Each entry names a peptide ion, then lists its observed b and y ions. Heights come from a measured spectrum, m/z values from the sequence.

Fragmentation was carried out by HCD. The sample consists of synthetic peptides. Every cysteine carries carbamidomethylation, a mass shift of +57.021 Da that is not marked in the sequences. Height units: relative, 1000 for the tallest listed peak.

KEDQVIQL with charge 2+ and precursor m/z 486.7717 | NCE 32
- 600.299 : 1000 = b5
- 260.160 : 700 = y2
- 713.383 : 520 = b6
- 132.102 : 310 = y1
- 501.230 : 290 = b4
- 841.441 : 90 = b7
- 258.145 : 50 = b2
- 373.245 : 50 = y3
- 300.653 : 20 = b5^2

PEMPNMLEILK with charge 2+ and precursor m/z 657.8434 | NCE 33
- 227.103 : 1000 = b2
- 957.544 : 590 = y8
- 1088.584 : 320 = y9
- 358.143 : 170 = b3
- 479.276 : 100 = y8^2
- 1217.627 : 100 = y10
- 147.113 : 90 = y1
- 260.197 : 90 = y2
- 942.406 : 60 = b8
- 502.324 : 50 = y4
- 544.796 : 50 = y9^2
- 615.408 : 50 = y5
- 373.281 : 40 = y3
- 700.279 : 40 = b6
- 746.448 : 40 = y6
- 569.239 : 20 = b5
- 1055.490 : 20 = b9
- 813.363 : 10 = b7

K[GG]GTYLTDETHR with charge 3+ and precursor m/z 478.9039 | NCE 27
- 657.295 : 1000 = y5
- 758.343 : 860 = y6
- 564.278 : 740 = b4
- 542.268 : 490 = y4
- 677.362 : 490 = b5
- 413.226 : 440 = y3
- 379.675 : 430 = y6^2
- 329.151 : 240 = y5^2
- 596.783 : 210 = y10^2
- 312.178 : 160 = y2
- 175.119 : 130 = y1
- 436.217 : 110 = y7^2
- 871.427 : 110 = y7
- 401.214 : 100 = b3
- 568.273 : 100 = y9^2
- 271.638 : 90 = y4^2
- 207.116 : 70 = y3^2
- 517.749 : 70 = y8^2
- 893.436 : 70 = b7
- 300.167 : 60 = b2
- 389.708 : 50 = b6^2
- 778.409 : 50 = b6
- 156.593 : 30 = y2^2
- 339.184 : 20 = b5^2
- 447.222 : 20 = b7^2
- 1022.479 : 20 = b8
- 1034.490 : 20 = y8
- 1192.559 : 20 = y10
- 511.743 : 10 = b8^2

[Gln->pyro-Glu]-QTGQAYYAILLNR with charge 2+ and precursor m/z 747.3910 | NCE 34
- 469.204 : 1000 = b5
- 398.167 : 930 = b4
- 862.515 : 770 = y7
- 699.451 : 550 = y6
- 1025.578 : 520 = y8
- 515.330 : 490 = y4
- 1096.615 : 290 = y9
- 628.414 : 260 = y5
- 402.246 : 250 = y3
- 632.267 : 220 = b6
- 289.162 : 170 = y2
- 175.119 : 140 = y1
- 795.331 : 80 = b7
- 213.087 : 40 = b2
- 866.368 : 40 = b8
- 270.108 : 20 = b3

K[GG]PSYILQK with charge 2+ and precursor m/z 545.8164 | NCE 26
- 848.488 : 1000 = y7
- 816.461 : 490 = b6
- 751.435 : 450 = y6
- 703.377 : 440 = b5
- 147.113 : 330 = y1
- 944.520 : 330 = b7
- 340.198 : 290 = b2
- 275.171 : 220 = y2
- 388.255 : 220 = y3
- 590.293 : 120 = b4
- 501.340 : 110 = y4
- 664.403 : 110 = y5
- 424.747 : 80 = y7^2
- 427.230 : 80 = b3
- 408.734 : 40 = b6^2
- 472.764 : 30 = b7^2
- 352.192 : 20 = b5^2

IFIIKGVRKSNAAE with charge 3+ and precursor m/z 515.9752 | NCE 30
- 643.383 : 1000 = y12^2
- 716.917 : 620 = y13^2
- 586.841 : 270 = y11^2
- 261.160 : 250 = b2
- 148.060 : 120 = y1
- 699.933 : 120 = b13^2
- 530.299 : 100 = y10^2
- 219.098 : 50 = y2
- 374.244 : 50 = b3
- 664.414 : 40 = b12^2
- 931.496 : 40 = y9
- 466.251 : 30 = y9^2
- 1059.591 : 30 = y10

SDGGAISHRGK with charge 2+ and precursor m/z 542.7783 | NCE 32
- 584.326 : 1000 = y5
- 441.749 : 900 = y9^2
- 697.410 : 480 = y6
- 388.146 : 330 = b5
- 882.490 : 290 = y9
- 499.262 : 210 = y10^2
- 497.294 : 190 = y4
- 349.209 : 110 = y6^2
- 147.113 : 80 = y1
- 203.066 : 80 = b2
- 768.448 : 80 = y7
- 317.109 : 70 = b4
- 384.727 : 70 = y7^2
- 360.235 : 60 = y3
- 413.238 : 60 = y8^2
- 825.469 : 60 = y8

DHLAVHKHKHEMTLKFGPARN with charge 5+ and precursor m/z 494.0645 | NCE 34
- 253.093 : 1000 = b2
- 514.273 : 600 = y5
- 457.252 : 370 = y4
- 366.177 : 360 = b3
- 133.061 : 320 = y1
- 229.130 : 320 = y4^2
- 661.342 : 290 = y6
- 437.214 : 210 = b4
- 567.808 : 170 = y10^2
- 360.199 : 150 = y3
- 488.582 : 130 = b12^3
- 536.283 : 120 = b5
- 395.222 : 90 = y7^2
- 257.640 : 80 = y5^2
- 467.575 : 80 = y12^3
- 502.288 : 80 = y9^2
- 555.960 : 80 = y14^3
- 644.344 : 80 = y16^3
- 331.174 : 70 = y6^2
- 401.222 : 70 = b7^2
- 444.902 : 60 = b11^3
- 522.265 : 60 = b13^3
- 632.329 : 60 = y11^2
- 510.273 : 50 = y13^3
- 598.658 : 50 = y15^3
- 700.859 : 50 = y12^2
- 789.437 : 50 = y7
- 337.174 : 40 = b6^2
- 401.888 : 40 = b10^3
- 289.162 : 30 = y2
- 451.764 : 30 = y8^2
- 533.799 : 30 = b9^2
- 559.960 : 30 = b14^3
- 602.328 : 30 = b10^2
- 839.436 : 30 = b14^2
- 469.751 : 20 = b8^2
- 673.342 : 20 = b6
- 677.367 : 20 = y17^3
- 732.370 : 20 = b12^2
- 764.906 : 20 = y13^2
- 782.894 : 20 = b13^2
- 833.436 : 20 = y14^2
- 356.202 : 10 = b9^3
- 1005.528 : 10 = b17^2

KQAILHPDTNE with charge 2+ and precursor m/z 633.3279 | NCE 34
- 575.231 : 1000 = y5
- 691.425 : 759 = b6
- 148.060 : 741 = y1
- 1009.495 : 370 = y9
- 712.290 : 259 = y6
- 452.256 : 204 = b8^2
- 554.366 : 167 = b5
- 257.161 : 148 = b2
- 262.103 : 148 = y2
- 441.282 : 148 = b4
- 559.801 : 148 = b10^2
- 1137.553 : 148 = y10
- 363.151 : 130 = y3
- 825.374 : 130 = y7
- 903.505 : 93 = b8
- 328.198 : 74 = b3
- 938.458 : 74 = y8
- 502.780 : 56 = b9^2
- 346.216 : 37 = b6^2
- 478.178 : 37 = y4
- 1004.552 : 37 = b9